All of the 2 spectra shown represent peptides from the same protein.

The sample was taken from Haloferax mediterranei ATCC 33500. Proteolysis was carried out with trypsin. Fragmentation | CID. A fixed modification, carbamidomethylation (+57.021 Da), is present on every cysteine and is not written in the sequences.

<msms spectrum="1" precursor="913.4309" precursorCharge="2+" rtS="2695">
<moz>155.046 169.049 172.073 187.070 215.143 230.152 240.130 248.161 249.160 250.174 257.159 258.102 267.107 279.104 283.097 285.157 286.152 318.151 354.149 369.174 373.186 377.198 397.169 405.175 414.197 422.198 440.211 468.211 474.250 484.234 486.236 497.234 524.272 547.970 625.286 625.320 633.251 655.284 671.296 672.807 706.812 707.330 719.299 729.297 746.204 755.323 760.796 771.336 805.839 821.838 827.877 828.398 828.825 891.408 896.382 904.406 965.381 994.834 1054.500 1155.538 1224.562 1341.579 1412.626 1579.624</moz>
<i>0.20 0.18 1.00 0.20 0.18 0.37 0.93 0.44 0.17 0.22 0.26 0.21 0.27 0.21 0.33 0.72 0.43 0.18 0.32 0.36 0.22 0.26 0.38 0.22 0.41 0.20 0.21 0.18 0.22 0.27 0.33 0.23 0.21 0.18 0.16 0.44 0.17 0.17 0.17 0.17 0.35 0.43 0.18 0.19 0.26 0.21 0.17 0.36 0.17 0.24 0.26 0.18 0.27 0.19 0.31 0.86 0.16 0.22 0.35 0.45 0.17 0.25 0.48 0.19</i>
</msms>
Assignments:
248.161,y2 +TK
377.198,y3 +E
524.272,y4 +F
625.320,y5 +T
891.408,y7 +EH
1054.500,y8 +Y
1155.538,y9 +T
1341.579,y11 +GE
1412.626,y12 +A
706.812,y12++
771.336,y13++ +E
827.877,y14++ +L
172.073,b2 +GN
285.157,b3 +L
414.197,b4 +E
671.296,b7 +AGE
230.152,y2-H2O
155.046,b2-NH3
397.169,b4-NH3
468.211,b5-NH3
755.323,b8-NH3
257.159,a3
904.406,p-H2O++
187.070,GE internal
267.107,EH internal
Matches:
1. GNLEAGETYEHTFETK - 90%

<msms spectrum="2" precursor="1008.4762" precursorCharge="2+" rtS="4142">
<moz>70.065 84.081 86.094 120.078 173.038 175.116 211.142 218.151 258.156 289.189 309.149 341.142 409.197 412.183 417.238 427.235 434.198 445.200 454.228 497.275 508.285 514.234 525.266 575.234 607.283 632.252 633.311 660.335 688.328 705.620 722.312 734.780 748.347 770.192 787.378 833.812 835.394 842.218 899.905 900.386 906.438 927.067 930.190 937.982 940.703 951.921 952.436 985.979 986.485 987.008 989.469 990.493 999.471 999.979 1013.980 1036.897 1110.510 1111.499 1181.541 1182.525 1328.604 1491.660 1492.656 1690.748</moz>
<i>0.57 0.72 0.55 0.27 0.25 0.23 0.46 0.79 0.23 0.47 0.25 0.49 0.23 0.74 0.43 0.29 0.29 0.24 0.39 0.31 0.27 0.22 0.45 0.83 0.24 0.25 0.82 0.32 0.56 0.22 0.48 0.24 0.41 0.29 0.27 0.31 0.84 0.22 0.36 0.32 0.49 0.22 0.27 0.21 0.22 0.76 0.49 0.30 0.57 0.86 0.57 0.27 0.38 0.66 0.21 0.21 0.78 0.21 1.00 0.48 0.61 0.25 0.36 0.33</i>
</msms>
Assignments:
218.151,y2 +AK
289.189,y3 +A
417.238,y4 +Q
633.311,y6 +SE
748.347,y7 +D
952.436,y9 +GF
1110.510,y11 +TG
1181.541,y12 +A
1328.604,y13 +F
1491.660,y14 +Y
1690.748,y17 +GAA
951.921,y19++ +PD
211.142,b2 +IP
454.228,b5 +DGA
525.266,b6 +A
688.328,b7 +Y
835.394,b8 +F
906.438,b9 +A
989.469,b10-H2O
660.335,a7
999.471,p-H2O++
341.142,PDGA internal
412.183,PDGAA internal
70.065,imm(P)
84.081,imm(K-NH3)
86.094,imm(L/I)
999.979,p-H2O++ isotope
1492.656,y14 isotope
Matches:
1. IPDGAAYFATGGFDSEQAAK - 99%

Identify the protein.
Copper-binding plastocyanin like protein (pcy, I3R9L7).

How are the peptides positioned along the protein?
IPDGAAYFATGGFDSEQAAK (110-129), GNLEAGETYEHTFETK (136-151).

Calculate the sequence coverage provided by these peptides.
21% coverage, from 36 of 173 residues.